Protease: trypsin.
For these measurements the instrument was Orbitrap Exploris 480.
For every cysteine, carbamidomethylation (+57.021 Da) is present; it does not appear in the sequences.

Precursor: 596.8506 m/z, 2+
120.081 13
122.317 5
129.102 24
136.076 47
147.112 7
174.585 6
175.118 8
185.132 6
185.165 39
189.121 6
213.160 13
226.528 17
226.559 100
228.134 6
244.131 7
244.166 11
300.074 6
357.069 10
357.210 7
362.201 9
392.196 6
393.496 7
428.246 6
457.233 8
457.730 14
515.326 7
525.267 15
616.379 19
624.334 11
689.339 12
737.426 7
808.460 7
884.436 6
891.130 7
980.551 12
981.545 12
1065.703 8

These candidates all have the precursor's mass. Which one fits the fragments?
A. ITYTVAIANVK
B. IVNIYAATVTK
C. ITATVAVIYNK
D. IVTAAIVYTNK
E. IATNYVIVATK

D
b and y ion matches: 1 for A, 3 for B, 1 for C, 8 for D and 2 for E.

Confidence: 0.99
Ion assignments:
y(1)	147.112
y(3)	362.201
y(4)	525.267
y(5)	624.334
y(6)	737.426
y(7)	808.460
y(9)	980.551
b(2)	213.160
y(1)-H2O	129.102
y(2)-NH3	244.131
a(2)	185.165
immonium Y	136.076